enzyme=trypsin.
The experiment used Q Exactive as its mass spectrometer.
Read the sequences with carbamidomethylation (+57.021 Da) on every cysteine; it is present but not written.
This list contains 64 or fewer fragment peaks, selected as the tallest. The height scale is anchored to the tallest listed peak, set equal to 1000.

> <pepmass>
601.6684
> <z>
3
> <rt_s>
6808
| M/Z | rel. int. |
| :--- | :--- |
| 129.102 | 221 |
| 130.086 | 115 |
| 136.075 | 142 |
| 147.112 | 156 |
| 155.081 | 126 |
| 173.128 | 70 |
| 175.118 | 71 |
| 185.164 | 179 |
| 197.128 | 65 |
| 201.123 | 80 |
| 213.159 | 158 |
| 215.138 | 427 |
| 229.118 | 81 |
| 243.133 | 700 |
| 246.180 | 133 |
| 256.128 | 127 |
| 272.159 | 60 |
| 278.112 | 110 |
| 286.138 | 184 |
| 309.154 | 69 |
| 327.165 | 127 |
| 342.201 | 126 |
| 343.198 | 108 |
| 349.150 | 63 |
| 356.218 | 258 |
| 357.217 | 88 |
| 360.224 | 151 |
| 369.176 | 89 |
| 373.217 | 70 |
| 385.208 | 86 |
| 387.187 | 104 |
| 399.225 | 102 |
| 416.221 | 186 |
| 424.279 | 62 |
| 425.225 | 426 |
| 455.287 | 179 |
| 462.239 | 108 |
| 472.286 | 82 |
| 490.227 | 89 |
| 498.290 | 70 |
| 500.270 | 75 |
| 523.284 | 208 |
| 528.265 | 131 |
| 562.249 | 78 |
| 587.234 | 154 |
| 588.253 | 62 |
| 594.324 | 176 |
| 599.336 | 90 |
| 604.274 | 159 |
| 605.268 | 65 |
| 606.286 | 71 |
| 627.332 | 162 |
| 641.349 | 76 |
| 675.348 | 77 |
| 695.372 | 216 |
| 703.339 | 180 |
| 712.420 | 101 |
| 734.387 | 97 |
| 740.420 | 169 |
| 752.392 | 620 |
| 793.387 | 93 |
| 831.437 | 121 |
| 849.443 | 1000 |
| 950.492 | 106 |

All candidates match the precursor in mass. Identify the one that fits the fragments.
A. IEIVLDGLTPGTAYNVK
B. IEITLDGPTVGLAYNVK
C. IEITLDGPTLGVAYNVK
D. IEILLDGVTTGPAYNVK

Candidate A: IEIVLDGLTPGTAYNVK. Ion types: b and y; matched: 14 for A, 7 for B, 7 for C and 10 for D.

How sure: firm, 99%
Peak labels: y1-H2O 129.102, y1-NH3 130.086, imm Y 136.075, y1 147.112, int PG 155.081, int IV-CO 185.164, int LD-CO 201.123, int IV 213.159, a2 215.138, int LD 229.118, b2 243.133, y2 246.180, int TPG 256.128, int GLT 272.159, int YN 278.112, int LDG 286.138, int PGTA 327.165, int EIV 342.201, y3-NH3 343.198, int AYN 349.150, b3 356.218, y3 360.224, int VLDG 385.208, int DGLT 387.187, int LDGL 399.225, y8-H2O++ 416.221, y8++ 425.225, b4 455.287, int PGTAY 490.227, y4 523.284, y5 594.324, int PGTAYN 604.274, y6 695.372, a7 712.420, y7-H2O 734.387, b7 740.420, y7 752.392, y8-H2O 831.437, y8 849.443, y9 950.492